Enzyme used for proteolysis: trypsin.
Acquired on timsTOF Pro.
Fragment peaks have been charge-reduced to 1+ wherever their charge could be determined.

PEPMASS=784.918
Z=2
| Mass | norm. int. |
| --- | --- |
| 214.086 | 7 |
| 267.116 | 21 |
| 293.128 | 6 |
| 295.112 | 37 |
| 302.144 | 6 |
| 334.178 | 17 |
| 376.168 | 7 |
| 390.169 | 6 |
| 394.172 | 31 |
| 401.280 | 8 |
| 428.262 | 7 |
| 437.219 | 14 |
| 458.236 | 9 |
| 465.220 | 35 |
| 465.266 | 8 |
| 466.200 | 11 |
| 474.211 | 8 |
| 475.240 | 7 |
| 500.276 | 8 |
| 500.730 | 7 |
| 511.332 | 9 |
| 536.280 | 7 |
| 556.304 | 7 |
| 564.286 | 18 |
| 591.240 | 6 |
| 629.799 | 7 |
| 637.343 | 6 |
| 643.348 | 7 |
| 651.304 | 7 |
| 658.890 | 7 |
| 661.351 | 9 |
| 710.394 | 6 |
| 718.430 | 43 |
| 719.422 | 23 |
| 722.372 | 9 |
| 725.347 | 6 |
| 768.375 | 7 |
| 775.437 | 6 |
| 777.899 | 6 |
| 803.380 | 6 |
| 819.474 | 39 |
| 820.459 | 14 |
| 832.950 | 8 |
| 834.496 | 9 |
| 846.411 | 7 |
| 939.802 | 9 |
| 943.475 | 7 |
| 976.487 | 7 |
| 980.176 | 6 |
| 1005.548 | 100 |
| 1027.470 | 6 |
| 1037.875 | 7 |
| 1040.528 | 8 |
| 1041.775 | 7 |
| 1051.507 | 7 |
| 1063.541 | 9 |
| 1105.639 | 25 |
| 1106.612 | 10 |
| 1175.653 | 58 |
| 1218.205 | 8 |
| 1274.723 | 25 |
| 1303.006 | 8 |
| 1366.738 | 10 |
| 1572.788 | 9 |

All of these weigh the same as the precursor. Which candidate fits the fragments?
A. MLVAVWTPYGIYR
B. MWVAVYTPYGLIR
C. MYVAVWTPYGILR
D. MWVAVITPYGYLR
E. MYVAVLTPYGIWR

Option C, MYVAVWTPYGILR. Count the b and y ions that match: 0 for A, 3 for B, 10 for C, 0 for D and 7 for E.

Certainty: very high
Fragment ions: 401.280 [y3+]; 718.430 [y6+]; 819.474 [y7+]; 1005.548 [y8+]; 1175.653 [y10+]; 1274.723 [y11+]; 295.112 [b2+]; 394.172 [b3+]; 465.220 [b4+]; 564.286 [b5+]; 710.394 [y12-H2O++]; 376.168 [b3-H2O+]; 267.116 [a2+]; 437.219 [a4+]; 334.178 [internal YVA]